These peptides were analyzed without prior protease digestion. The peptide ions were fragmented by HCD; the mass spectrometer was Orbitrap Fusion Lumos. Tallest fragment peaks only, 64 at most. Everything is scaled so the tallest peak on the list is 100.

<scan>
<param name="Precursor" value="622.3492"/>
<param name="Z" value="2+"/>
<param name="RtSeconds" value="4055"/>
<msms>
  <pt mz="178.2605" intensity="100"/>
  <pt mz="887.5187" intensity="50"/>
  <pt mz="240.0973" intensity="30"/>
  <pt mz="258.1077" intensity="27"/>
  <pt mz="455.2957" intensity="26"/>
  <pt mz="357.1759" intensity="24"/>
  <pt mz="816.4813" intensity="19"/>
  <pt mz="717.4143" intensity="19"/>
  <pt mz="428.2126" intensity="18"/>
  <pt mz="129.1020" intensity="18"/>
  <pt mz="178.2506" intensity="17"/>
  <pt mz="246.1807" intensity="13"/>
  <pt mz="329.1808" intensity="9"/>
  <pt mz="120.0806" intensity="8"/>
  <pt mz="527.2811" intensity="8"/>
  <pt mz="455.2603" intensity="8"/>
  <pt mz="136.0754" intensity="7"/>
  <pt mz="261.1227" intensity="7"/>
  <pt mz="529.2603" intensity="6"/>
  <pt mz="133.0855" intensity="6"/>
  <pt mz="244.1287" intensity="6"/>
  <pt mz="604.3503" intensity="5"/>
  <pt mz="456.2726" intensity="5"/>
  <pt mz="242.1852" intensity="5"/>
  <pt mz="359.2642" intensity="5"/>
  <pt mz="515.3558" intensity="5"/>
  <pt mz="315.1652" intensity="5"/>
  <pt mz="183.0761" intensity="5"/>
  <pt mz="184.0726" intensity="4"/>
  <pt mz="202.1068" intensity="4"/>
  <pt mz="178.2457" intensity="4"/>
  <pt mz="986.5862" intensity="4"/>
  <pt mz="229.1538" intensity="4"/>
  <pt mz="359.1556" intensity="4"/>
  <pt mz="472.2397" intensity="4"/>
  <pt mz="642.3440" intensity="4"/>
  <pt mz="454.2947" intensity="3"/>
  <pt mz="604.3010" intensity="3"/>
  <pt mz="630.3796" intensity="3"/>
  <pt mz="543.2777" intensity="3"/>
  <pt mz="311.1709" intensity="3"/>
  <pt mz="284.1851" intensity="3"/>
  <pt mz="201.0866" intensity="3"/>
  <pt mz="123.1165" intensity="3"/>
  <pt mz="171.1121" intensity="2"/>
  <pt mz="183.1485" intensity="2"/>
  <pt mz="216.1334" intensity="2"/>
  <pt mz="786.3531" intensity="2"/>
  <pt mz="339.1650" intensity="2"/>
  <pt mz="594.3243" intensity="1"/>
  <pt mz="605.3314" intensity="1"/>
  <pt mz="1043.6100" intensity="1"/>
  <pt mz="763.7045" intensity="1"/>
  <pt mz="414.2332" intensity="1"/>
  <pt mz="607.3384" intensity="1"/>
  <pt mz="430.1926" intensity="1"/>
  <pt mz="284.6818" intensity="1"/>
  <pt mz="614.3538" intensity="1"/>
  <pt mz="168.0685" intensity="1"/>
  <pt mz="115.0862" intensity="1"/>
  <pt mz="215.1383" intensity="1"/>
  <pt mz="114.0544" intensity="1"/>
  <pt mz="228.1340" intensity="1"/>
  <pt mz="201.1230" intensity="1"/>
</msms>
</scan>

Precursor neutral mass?
1242.684 Da = 2 × (m/z − 1.00728).

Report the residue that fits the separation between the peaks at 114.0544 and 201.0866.
The spacing comes out at 87.0322. That corresponds to serine (S), residue mass 87.0320.

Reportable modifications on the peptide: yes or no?
Yes. Mods: acetylation on the N-terminus.

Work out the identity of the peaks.
y9: 887.5187
b3-H2O: 240.0973
b3: 258.1077
b4: 357.1759
y8: 816.4813
y7: 717.4143
b5: 428.2126
y2: 246.1807
a4: 329.1808
b6: 527.2811
internal SGV: 244.1287
internal IK: 242.1852
y3: 359.2642
y5: 515.3558
internal SGVA: 315.1652
b2-H2O: 183.0761
y10: 986.5862
y2-NH3: 229.1538
internal VSDG: 359.1556
y6: 630.3796
b2: 201.0866
internal VA: 171.1121
b4-H2O: 339.1650
y11: 1043.6100
b1: 114.0544
internal GVA: 228.1340

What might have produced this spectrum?
(ac)-ASGVAVSDGVIKV
How sure: 99%

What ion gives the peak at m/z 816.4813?
You are looking at y8 at m/z 816.4813, which corresponds to the last 8 residues (VSDGVIKV), charge 1+.

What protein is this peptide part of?
Cofilin-1 (CFL1, P23528), residues 2 to 14.